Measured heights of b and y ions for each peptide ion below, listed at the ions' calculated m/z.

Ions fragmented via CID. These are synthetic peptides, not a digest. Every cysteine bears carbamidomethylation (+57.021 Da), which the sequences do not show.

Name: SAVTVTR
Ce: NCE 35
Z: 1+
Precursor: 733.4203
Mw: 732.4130
mz_array: [359.193, 458.261, 258.145, 559.309, 476.283, 276.167, 375.235, 575.351, 646.388]
intensity_array: [1.000, 0.750, 0.406, 0.406, 0.375, 0.344, 0.312, 0.250, 0.094]
assignment: ["b4", "b5", "b3", "b6", "y4", "y2", "y3", "y5", "y6"]

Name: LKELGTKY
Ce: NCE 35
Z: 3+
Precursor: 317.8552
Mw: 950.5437
mz_array: [419.737, 411.224, 468.245, 385.742, 182.081, 234.626, 242.186, 310.176, 371.229]
intensity_array: [1.000, 0.588, 0.412, 0.177, 0.118, 0.118, 0.118, 0.059, 0.059]
assignment: ["y7^2+", "y3", "y4", "b7^2+", "y1", "y4^2+", "b2", "y2", "b3"]

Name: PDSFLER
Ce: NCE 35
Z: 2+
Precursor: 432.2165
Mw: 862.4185
mz_array: [651.346, 766.373, 213.087, 417.246, 564.314, 300.119, 304.162, 175.119, 689.314, 447.187, 560.271, 383.690]
intensity_array: [1.000, 0.380, 0.340, 0.260, 0.200, 0.110, 0.100, 0.080, 0.050, 0.030, 0.030, 0.010]
assignment: ["y5", "y6", "b2", "y3", "y4", "b3", "y2", "y1", "b6", "b4", "b5", "y6^2+"]

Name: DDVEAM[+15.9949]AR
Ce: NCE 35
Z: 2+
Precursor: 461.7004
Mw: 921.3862
mz_array: [593.271, 330.130, 346.673, 692.340, 231.061, 393.191, 246.156, 530.209, 175.119, 677.245, 404.187, 748.282, 297.139]
intensity_array: [1.000, 0.430, 0.380, 0.290, 0.160, 0.160, 0.110, 0.080, 0.060, 0.060, 0.040, 0.040, 0.020]
assignment: ["y5", "b3", "y6^2+", "y6", "b2", "y3", "y2", "b5", "y1", "b6", "y7^2+", "b7", "y5^2+"]

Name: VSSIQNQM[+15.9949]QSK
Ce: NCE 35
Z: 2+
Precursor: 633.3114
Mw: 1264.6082
mz_array: [540.261, 879.399, 751.340, 440.203, 496.745, 1079.515, 509.239, 515.282, 362.203, 583.777, 234.145, 274.140, 992.483, 1119.510, 387.224, 1032.478, 187.108, 757.384, 904.419]
intensity_array: [1.000, 0.460, 0.420, 0.180, 0.180, 0.150, 0.140, 0.080, 0.070, 0.070, 0.060, 0.060, 0.060, 0.060, 0.050, 0.050, 0.030, 0.030, 0.030]
assignment: ["y9^2+", "y7", "y6", "y7^2+", "y8^2+", "y9", "y4", "b5", "y3", "y10^2+", "y2", "b3", "y8", "b10", "b4", "b9", "b2", "b7", "b8"]

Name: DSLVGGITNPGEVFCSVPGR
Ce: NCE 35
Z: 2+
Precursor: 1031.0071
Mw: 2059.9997
mz_array: [1204.578, 1732.821, 1419.669, 1318.621, 329.193, 822.393, 857.436, 675.324, 921.461, 1646.796, 823.901, 743.393, 1239.622, 642.346, 873.436, 1386.690, 1140.553, 428.262, 515.294, 1107.525, 1546.721, 1589.774, 795.391, 929.978, 415.219, 1532.753, 1633.753, 529.262, 954.489, 1050.504, 710.338, 973.494, 1011.511]
intensity_array: [1.000, 0.400, 0.390, 0.360, 0.300, 0.280, 0.180, 0.170, 0.170, 0.140, 0.130, 0.100, 0.100, 0.090, 0.090, 0.070, 0.060, 0.050, 0.050, 0.050, 0.050, 0.050, 0.040, 0.040, 0.030, 0.030, 0.030, 0.020, 0.020, 0.020, 0.010, 0.010, 0.010]
assignment: ["y11", "b17", "y13", "y12", "y3", "y7", "b9", "y6", "y8", "y16", "y16^2+", "b8", "b13", "b7", "y17^2+", "b14", "b12", "y4", "y5", "y10", "b15", "y15", "y15^2+", "y18^2+", "b4", "y14", "b16", "b6", "b10", "y9", "y13^2+", "y19^2+", "b11"]

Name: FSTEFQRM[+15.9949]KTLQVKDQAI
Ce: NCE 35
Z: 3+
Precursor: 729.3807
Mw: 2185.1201
mz_array: [806.911, 870.959, 928.472, 673.388, 896.426, 1028.020, 636.806, 861.472, 693.348, 914.531, 976.517, 992.501, 574.320, 757.377, 1015.578, 586.282, 645.858, 801.446, 925.993, 1020.033, 787.938, 1171.556, 1043.462, 235.108, 465.198, 572.340, 612.266, 740.325]
intensity_array: [1.000, 0.667, 0.667, 0.583, 0.583, 0.583, 0.500, 0.500, 0.458, 0.458, 0.458, 0.458, 0.375, 0.375, 0.333, 0.292, 0.292, 0.292, 0.292, 0.250, 0.167, 0.167, 0.125, 0.083, 0.083, 0.083, 0.083, 0.083]
assignment: ["b13^2+", "b14^2+", "b15^2+", "y6", "b7", "b17^2+", "b10^2+", "y14^2+", "b11^2+", "y8", "y16^2+", "b16^2+", "y5", "b12^2+", "y9", "b9^2+", "y11^2+", "y7", "y15^2+", "y17^2+", "y13^2+", "b9", "b8", "b2", "b4", "y10^2+", "b5", "b6"]

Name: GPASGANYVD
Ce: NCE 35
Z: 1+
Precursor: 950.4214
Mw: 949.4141
mz_array: [817.384, 718.315, 725.310, 555.252, 441.209, 638.278, 510.219, 796.347, 893.400, 313.151, 581.257]
intensity_array: [1.000, 0.322, 0.211, 0.067, 0.056, 0.056, 0.033, 0.033, 0.033, 0.022, 0.011]
assignment: ["b9", "b8", "y7", "b7", "b6", "y6", "y4", "y8", "y9", "b4", "y5"]

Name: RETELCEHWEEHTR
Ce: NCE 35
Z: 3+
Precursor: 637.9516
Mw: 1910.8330
mz_array: [528.232, 857.390, 629.325, 671.311, 918.399, 497.728, 621.272, 685.793, 542.268, 750.315, 413.226, 516.241, 1055.458, 698.807, 789.356, 869.368, 878.373, 994.449, 818.844, 429.199, 562.249, 276.167, 395.182, 459.703, 387.199, 813.852, 1123.492, 258.624, 315.166, 763.328, 286.151, 336.159]
intensity_array: [1.000, 0.950, 0.760, 0.710, 0.660, 0.500, 0.460, 0.400, 0.380, 0.320, 0.270, 0.260, 0.210, 0.190, 0.190, 0.170, 0.140, 0.140, 0.130, 0.090, 0.090, 0.070, 0.040, 0.040, 0.030, 0.030, 0.030, 0.020, 0.020, 0.020, 0.010, 0.010]
assignment: ["b8^2+", "y6", "b5", "y5", "b7", "y7^2+", "b9^2+", "b10^2+", "y4", "b11^2+", "y3", "b4", "b8", "y10^2+", "b6", "b13^2+", "y13^2+", "y7", "b12^2+", "y6^2+", "y8^2+", "y2", "b6^2+", "b7^2+", "b3", "y12^2+", "y8", "b4^2+", "b5^2+", "y11^2+", "b2", "y5^2+"]

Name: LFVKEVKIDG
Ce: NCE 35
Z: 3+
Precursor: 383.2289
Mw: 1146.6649
mz_array: [444.263, 517.798, 261.160, 358.721, 394.729, 660.356, 536.824, 432.245, 531.314, 304.150]
intensity_array: [1.000, 0.470, 0.100, 0.050, 0.050, 0.050, 0.030, 0.020, 0.020, 0.010]
assignment: ["y8^2+", "y9^2+", "b2", "b6^2+", "y7^2+", "y6", "b9^2+", "y4", "y5", "y3"]

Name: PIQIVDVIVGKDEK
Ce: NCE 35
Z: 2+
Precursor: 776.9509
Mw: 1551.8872
mz_array: [1002.547, 1101.615, 671.882, 887.520, 1277.746, 576.299, 1214.699, 339.203, 675.367, 666.382, 452.287, 788.451, 551.355, 878.535, 765.451, 728.424, 1342.758, 977.603, 391.182, 276.155, 1406.789, 639.377, 703.898, 519.277, 1034.625, 1162.719, 444.263, 501.777, 607.853, 581.863]
intensity_array: [1.000, 0.890, 0.640, 0.600, 0.590, 0.580, 0.550, 0.530, 0.480, 0.470, 0.370, 0.360, 0.310, 0.300, 0.270, 0.260, 0.220, 0.210, 0.180, 0.160, 0.120, 0.100, 0.090, 0.080, 0.080, 0.060, 0.040, 0.040, 0.030, 0.020]
assignment: ["y9", "y10", "y12^2+", "y8", "b12", "y5", "y11", "b3", "y6", "b6", "b4", "y7", "b5", "b8", "b7", "y13^2+", "y12", "b9", "y3", "y2", "b13", "b12^2+", "b13^2+", "y4", "b10", "b11", "y8^2+", "y9^2+", "y11^2+", "b11^2+"]

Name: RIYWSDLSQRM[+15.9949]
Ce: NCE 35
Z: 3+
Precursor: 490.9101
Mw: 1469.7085
mz_array: [537.245, 467.743, 821.394, 450.213, 653.339, 325.668, 511.259, 269.126, 322.154, 411.201, 619.335, 934.478, 383.182, 433.256, 650.329, 706.367, 426.698, 166.053, 310.171, 575.288, 765.356, 519.737, 353.687, 225.610, 270.192, 217.132]
intensity_array: [1.000, 0.860, 0.510, 0.460, 0.270, 0.240, 0.220, 0.190, 0.140, 0.120, 0.120, 0.120, 0.110, 0.110, 0.110, 0.110, 0.100, 0.090, 0.090, 0.070, 0.070, 0.060, 0.040, 0.030, 0.030, 0.010]
assignment: ["y4", "b7^2+", "b6", "y3", "b10^2+", "y5^2+", "b8^2+", "y4^2+", "y2", "b6^2+", "b4", "b7", "y6^2+", "b3", "y5", "b5", "y7^2+", "y1", "b4^2+", "b9^2+", "y6", "y8^2+", "b5^2+", "y3^2+", "b2", "b3^2+"]

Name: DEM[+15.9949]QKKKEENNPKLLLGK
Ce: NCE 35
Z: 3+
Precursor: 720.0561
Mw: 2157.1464
mz_array: [638.796, 978.017, 768.534, 1006.528, 921.475, 691.904, 695.817, 755.951, 819.999, 498.814, 627.856, 671.481, 776.361, 882.577, 884.028, 317.218, 543.386, 563.335, 581.774, 648.266, 808.391, 904.456, 957.546, 996.620, 430.302, 452.731, 744.343, 864.933, 1162.541]
intensity_array: [1.000, 0.824, 0.588, 0.588, 0.471, 0.294, 0.294, 0.235, 0.235, 0.176, 0.176, 0.176, 0.176, 0.176, 0.176, 0.118, 0.118, 0.118, 0.118, 0.118, 0.118, 0.118, 0.118, 0.118, 0.059, 0.059, 0.059, 0.059, 0.059]
assignment: ["b10^2+", "b16^2+", "y7", "b17^2+", "b15^2+", "y12^2+", "b11^2+", "y13^2+", "y14^2+", "y9^2+", "y11^2+", "y6", "b6", "y8", "y15^2+", "y3", "y5", "y10^2+", "b9^2+", "b5", "b13^2+", "b7", "y16^2+", "y9", "y4", "b7^2+", "b12^2+", "b14^2+", "b9"]

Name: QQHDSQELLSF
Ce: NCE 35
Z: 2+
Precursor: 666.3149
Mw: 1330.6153
mz_array: [583.775, 540.259, 483.717, 1079.512, 253.118, 966.428, 602.286, 608.329, 366.202, 427.175, 509.210, 853.344, 1166.544, 479.286, 596.242, 724.301, 823.420, 736.388, 362.654, 394.183, 538.256, 938.447, 257.124]
intensity_array: [1.000, 0.550, 0.340, 0.280, 0.230, 0.180, 0.100, 0.080, 0.070, 0.070, 0.070, 0.070, 0.070, 0.050, 0.050, 0.050, 0.040, 0.030, 0.020, 0.020, 0.020, 0.020, 0.010]
assignment: ["b10^2+", "b9^2+", "b8^2+", "b9", "y2", "b8", "y10^2+", "y5", "y3", "b7^2+", "b4", "b7", "b10", "y4", "b5", "b6", "y7", "y6", "b6^2+", "b3", "y9^2+", "y8", "b2"]